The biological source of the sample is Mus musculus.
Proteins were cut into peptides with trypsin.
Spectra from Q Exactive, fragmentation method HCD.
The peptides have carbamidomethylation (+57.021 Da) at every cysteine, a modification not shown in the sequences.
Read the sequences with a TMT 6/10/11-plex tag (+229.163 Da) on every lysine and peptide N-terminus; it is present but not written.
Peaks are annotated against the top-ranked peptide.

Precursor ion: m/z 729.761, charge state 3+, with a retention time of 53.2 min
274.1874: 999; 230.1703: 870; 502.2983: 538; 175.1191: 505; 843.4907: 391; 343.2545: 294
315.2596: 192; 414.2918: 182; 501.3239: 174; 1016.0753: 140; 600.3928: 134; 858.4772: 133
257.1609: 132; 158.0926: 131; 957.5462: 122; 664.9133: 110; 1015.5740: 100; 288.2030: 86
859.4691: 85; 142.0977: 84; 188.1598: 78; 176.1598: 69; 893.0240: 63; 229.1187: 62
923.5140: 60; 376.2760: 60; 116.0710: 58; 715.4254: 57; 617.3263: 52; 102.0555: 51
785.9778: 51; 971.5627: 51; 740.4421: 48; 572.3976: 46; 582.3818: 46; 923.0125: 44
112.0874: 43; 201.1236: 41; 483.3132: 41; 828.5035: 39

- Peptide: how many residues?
  15 residues.

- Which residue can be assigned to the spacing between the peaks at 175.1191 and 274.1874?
  The observed gap, 99.0683, agrees with the residue mass of valine (V), 99.0684.

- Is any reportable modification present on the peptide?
  No, none.

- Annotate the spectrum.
  immonium E 102.0555, immonium R-NH3 112.0874, y1-NH3 158.0926, y1 175.1191, int. VE-CO 201.1236, int. VE 229.1187, whole tag 230.1703, y2-NH3 257.1609, y2 274.1874, a1 315.2596, b1 343.2545, b2 414.2918, b3-H2O 483.3132, b3 501.3239, y4 502.2983, a4 572.3976, b4-H2O 582.3818, b4 600.3928, y5 617.3263, b8^2 664.9133, b10^2 785.9778, b11^2 843.4907, b6 858.4772, b12^2 893.0240, y14^2 923.0125, y14^2 13C 923.5140, b13^2 957.5462, b7 971.5627

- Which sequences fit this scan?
  1) LASVEELKEIDVEVR, probability 99%

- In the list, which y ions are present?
  y1, y2, y4, y5 and y14.

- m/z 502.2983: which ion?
  Peak m/z 502.2983 -> y4: the last 4 residues (VEVR), charge 1+.